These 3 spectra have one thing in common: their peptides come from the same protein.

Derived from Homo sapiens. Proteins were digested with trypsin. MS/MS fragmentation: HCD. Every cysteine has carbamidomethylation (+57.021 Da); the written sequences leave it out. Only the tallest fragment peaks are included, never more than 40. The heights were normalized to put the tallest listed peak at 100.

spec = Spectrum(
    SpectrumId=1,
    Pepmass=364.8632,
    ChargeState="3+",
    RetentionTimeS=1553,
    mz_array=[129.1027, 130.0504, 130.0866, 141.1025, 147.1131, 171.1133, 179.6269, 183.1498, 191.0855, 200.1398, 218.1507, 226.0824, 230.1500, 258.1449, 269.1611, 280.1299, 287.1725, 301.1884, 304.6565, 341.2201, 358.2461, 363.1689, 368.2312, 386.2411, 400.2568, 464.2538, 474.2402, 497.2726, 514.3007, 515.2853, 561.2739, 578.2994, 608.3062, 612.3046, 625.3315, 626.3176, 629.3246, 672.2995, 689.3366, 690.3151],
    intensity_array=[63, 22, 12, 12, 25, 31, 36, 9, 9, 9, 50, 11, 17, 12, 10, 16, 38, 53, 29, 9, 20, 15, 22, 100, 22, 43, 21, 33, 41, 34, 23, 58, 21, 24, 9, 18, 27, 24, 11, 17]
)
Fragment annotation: [(147.1131, "y1"), (218.1507, "y2"), (464.2538, "y4"), (578.2994, "y5"), (230.1500, "b2"), (287.1725, "b3"), (386.2411, "b4"), (515.2853, "b5"), (258.1449, "b5^2"), (629.3246, "b6"), (129.1027, "y1-18"), (130.0866, "y1-17"), (200.1398, "y2-18"), (301.1884, "y3-64"), (400.2568, "y4-64"), (514.3007, "y5-64"), (561.2739, "y5-17"), (689.3366, "y6-18"), (690.3151, "y6-17"), (269.1611, "b3-18"), (368.2312, "b4-18"), (497.2726, "b5-18"), (612.3046, "b6-17"), (358.2461, "a4")]
Rank 1: KTGVENVM[Oxidation]AK
Confidence in the match: secure
Could also be: none

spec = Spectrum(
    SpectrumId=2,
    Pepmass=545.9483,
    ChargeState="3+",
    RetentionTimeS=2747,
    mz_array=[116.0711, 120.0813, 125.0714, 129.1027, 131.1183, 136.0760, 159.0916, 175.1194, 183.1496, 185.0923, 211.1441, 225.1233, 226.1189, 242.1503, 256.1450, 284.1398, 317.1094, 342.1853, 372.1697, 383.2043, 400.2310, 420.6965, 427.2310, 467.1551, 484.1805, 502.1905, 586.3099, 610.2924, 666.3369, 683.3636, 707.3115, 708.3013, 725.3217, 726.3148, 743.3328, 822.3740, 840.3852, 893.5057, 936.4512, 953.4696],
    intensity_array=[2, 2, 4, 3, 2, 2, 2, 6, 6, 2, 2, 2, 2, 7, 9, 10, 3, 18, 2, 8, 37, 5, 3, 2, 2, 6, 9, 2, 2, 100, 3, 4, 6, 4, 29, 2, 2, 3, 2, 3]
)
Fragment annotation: [(175.1194, "y1"), (400.2310, "y3"), (586.3099, "y4"), (683.3636, "y5"), (342.1853, "y5^2"), (893.5057, "y7"), (242.1503, "b2"), (427.2310, "b4"), (743.3328, "b8"), (840.3852, "b9"), (953.4696, "b10"), (383.2043, "y3-17"), (666.3369, "y5-17"), (225.1233, "b2-17"), (610.2924, "b7-18"), (725.3217, "b8-18"), (822.3740, "b9-18"), (936.4512, "b10-17"), (183.1496, "internal-PL-28"), (211.1441, "internal-PL"), (226.1189, "internal-PQ"), (256.1450, "internal-PW-28"), (284.1398, "internal-PW"), (317.1094, "internal-GGSD"), (159.0916, "imm. W")]
Rank 1: LQGQGGSDPLPWPQR
Confidence in the match: secure
Could also be: none

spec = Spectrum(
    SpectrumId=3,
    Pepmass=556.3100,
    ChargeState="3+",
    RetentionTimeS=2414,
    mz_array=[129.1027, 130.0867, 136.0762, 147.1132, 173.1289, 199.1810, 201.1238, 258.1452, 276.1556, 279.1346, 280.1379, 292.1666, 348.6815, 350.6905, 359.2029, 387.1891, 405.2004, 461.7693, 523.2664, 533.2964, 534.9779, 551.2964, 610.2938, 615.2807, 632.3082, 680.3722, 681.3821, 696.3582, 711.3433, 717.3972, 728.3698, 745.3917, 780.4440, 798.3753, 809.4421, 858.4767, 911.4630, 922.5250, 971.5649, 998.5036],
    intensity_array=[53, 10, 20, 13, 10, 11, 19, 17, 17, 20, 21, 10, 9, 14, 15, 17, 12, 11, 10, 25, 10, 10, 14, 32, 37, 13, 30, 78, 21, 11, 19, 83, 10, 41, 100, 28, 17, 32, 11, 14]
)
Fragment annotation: [(147.1132, "y1"), (276.1556, "y2"), (405.2004, "y3"), (533.2964, "y4"), (696.3582, "y5"), (348.6815, "y5^2"), (809.4421, "y6"), (922.5250, "y7"), (461.7693, "y7^2"), (632.3082, "b5"), (745.3917, "b6"), (858.4767, "b7"), (971.5649, "b8"), (129.1027, "y1-18"), (130.0867, "y1-17"), (258.1452, "y2-18"), (387.1891, "y3-18"), (615.2807, "b5-17"), (728.3698, "b6-17"), (717.3972, "a6"), (534.9779, "precursor-64^3"), (292.1666, "internal-YK"), (136.0762, "imm. Y")]
Rank 1: KLM[Oxidation]ENILLYKEEK
Confidence in the match: secure
Could also be: none

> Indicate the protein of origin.
Interleukin-1 receptor-associated kinase-like 2 (IRAK2, O43187).

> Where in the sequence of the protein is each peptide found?
LQGQGGSDPLPWPQR (298-312), KTGVENVMAK (443-452), KLMENILLYKEEK (604-616).

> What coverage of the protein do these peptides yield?
38 of 625 residues, which is 6%.